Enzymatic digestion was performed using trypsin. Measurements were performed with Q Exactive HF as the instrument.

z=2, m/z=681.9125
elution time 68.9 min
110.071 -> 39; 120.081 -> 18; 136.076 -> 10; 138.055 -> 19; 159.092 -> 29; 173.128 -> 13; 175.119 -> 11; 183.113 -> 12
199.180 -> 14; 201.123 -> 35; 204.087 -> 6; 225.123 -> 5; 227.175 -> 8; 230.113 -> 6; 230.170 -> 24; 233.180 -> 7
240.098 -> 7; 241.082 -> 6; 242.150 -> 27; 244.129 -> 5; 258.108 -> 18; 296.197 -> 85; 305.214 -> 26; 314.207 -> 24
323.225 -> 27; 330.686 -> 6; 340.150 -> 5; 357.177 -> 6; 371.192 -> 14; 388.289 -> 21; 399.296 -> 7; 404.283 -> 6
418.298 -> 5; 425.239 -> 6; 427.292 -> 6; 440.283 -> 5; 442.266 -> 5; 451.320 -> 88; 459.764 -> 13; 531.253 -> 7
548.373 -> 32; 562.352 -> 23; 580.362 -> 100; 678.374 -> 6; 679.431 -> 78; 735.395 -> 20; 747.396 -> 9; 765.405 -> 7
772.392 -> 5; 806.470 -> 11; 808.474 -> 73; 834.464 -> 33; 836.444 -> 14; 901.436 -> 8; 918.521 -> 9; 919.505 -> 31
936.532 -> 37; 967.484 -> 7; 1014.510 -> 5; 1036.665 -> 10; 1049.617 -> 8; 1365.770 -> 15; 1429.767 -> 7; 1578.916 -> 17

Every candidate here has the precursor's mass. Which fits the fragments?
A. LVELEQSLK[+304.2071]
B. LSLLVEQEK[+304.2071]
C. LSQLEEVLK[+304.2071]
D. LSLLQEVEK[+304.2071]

Option D.

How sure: near certain, 99%
Identified fragments: 173.128 a2, 183.113 b2-H2O, 199.180 internal LL-CO, 201.123 b2, 227.175 internal LL, 230.113 internal QE-CO, 240.098 internal QE-H2O, 242.150 internal LQ, 258.108 internal QE, 296.197 b3-H2O, 305.214 whole tag, 314.207 b3, 357.177 internal QEV, 371.192 internal LQE, 399.296 a4, 427.292 b4, 442.266 internal SLLQ, 451.320 y1, 459.764 y5-H2O++, 562.352 y2-H2O, 580.362 y2, 679.431 y3, 808.474 y4, 918.521 y5-H2O, 919.505 y5-NH3, 936.532 y5, 1049.617 y6